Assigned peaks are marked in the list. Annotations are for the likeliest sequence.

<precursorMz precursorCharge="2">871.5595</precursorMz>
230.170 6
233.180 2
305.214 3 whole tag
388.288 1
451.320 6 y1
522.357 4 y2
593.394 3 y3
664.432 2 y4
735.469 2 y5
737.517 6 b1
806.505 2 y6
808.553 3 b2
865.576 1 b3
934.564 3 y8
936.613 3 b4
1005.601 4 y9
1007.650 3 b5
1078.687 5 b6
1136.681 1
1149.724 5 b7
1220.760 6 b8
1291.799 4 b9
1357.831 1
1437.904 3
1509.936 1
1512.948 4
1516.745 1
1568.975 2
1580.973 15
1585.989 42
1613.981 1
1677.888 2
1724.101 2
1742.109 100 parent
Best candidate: (+304.21)-K(+304.21)AGAAAAAAK(+304.21) (0.99)
Precursor error: +0.7 ppm; Bond coverage: 9 of 9; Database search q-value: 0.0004; Protein match: Histone H1.10-like (LOC103059305, A0A9F2NH63); Protein positions: 145-154; Order not fixed by the main ion series: none

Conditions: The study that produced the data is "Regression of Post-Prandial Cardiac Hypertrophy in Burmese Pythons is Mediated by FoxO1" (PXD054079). This sample is of Python bivittatus origin. Conditions of this sample: material: heart ventricle tissue; mixed: pooled feeding timepoints (TMT multiplex). The digest was prepared with trypsin. Spectra were acquired on Q Exactive HF-X. Charge deconvolution was applied to those fragments whose charge was readable.